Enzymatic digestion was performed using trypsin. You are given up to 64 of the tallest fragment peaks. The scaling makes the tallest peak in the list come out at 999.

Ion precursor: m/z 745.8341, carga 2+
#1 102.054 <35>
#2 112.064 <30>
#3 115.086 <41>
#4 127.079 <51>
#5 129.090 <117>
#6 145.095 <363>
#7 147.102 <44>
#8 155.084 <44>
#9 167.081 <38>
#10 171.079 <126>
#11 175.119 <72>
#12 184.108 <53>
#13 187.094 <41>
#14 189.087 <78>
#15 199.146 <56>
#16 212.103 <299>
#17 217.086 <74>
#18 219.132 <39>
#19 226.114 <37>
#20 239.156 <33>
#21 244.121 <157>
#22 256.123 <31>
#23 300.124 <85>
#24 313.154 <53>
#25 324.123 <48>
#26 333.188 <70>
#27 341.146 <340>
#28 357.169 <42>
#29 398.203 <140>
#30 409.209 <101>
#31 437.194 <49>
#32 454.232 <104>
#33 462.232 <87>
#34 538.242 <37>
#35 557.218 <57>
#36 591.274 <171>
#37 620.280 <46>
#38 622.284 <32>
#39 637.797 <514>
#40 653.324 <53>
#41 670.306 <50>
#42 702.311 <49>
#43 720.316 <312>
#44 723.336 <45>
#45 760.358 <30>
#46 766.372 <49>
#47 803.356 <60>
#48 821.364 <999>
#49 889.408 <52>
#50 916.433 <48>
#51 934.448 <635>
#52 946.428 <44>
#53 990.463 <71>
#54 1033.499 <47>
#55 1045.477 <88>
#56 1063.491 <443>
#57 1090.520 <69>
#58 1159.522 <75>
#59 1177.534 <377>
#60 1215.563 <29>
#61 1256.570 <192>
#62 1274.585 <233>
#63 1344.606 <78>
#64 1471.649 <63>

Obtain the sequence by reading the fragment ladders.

In neutral form, the 2+ precursor at m/z 745.8341 has a mass of 1489.654 Da.

Reading the y ions from the C-terminus, with water plus a proton (19.018) as the start:
y1 175.119: +156.101 = R
y3 333.188: +158.069 = a gap that may be A + S, or G + T (this step gives no order)
y4 462.232: +129.044 = E
y5 591.274: +129.042 = E
y6 720.316: +129.042 = E
y7 821.364: +101.048 = T
y8 934.448: +113.084 = L/I
y9 1063.491: +129.043 = E
y10 1177.534: +114.043 = N
y11 1274.585: +97.051 = P
From: last y ion; to: whole peptide (MH+); difference: 216.08 = a gap that may be C + L/I, or D + T, or E + S (this step gives no order)

Take a proton (1.007) as the start and read the b series from the N-terminus:
b(n) 557.218: +556.211 = an unassigned stretch
b(n) 670.306: +113.088 = L/I

Partial sequence: [216.08 Da]PNELTEEE[158.069 Da]R. Leu and Ile weigh the same, so both are written L.

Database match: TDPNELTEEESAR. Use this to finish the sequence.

216.08 = TD (calculated 216.075)
158.069 = SA (calculated 158.069)
The peptide's calculated mass is 1489.653 Da.

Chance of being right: 99%
Ion assignments:
| m/z | ion |
|---|---|
| 102.054 | immonium E |
| 175.119 | y1 |
| 184.108 | int. PN-CO |
| 189.087 | a2 |
| 212.103 | int. PN |
| 333.188 | y3 |
| 341.146 | int. PNE |
| 454.232 | int. PNEL |
| 462.232 | y4 |
| 557.218 | b5 |
| 591.274 | y5 |
| 637.797 | y11(2+) |
| 670.306 | b6 |
| 702.311 | y6-H2O |
| 720.316 | y6 |
| 803.356 | y7-H2O |
| 821.364 | y7 |
| 916.433 | y8-H2O |
| 934.448 | y8 |
| 1045.477 | y9-H2O |
| 1063.491 | y9 |
| 1159.522 | y10-H2O |
| 1177.534 | y10 |
| 1256.570 | y11-H2O |
| 1274.585 | y11 |